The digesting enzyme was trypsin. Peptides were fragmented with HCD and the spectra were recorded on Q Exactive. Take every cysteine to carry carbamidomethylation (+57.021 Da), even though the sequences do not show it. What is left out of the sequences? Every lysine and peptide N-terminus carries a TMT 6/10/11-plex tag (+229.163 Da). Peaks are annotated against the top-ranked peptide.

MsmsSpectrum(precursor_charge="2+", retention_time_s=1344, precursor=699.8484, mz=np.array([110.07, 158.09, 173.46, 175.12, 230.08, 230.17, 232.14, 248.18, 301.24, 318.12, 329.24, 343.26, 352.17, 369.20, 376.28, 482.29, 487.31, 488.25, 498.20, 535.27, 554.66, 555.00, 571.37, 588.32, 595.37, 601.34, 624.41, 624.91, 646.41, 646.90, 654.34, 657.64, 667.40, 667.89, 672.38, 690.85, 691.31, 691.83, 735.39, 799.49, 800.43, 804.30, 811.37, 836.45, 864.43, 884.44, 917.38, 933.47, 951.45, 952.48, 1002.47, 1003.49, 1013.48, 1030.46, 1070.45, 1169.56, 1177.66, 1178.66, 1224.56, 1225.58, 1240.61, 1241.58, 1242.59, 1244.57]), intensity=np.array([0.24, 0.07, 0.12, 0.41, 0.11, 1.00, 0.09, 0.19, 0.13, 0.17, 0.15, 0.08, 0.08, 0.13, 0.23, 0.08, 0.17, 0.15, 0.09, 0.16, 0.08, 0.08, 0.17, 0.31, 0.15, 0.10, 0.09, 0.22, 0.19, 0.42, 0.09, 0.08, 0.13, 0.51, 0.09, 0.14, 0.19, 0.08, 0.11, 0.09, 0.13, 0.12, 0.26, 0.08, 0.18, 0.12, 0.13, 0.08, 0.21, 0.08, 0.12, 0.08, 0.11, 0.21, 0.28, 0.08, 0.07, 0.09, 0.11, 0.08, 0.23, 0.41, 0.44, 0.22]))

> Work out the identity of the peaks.
175.12: y1
535.27: y4
811.37: y6
1070.45: y9
329.24: b1
588.32: b4
735.39: b5
864.43: b6
951.45: b7
1224.56: b9
158.09: y1-NH3
318.12: y2-NH3
301.24: a1
690.85: precursor-H2O++
230.17: intact tag

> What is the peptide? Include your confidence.
VSGDFESICR (99%)

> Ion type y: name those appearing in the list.
y1, y4, y6 and y9.

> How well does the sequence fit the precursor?
Using the theoretical m/z of 699.8479, one obtains an error of +0.7 ppm.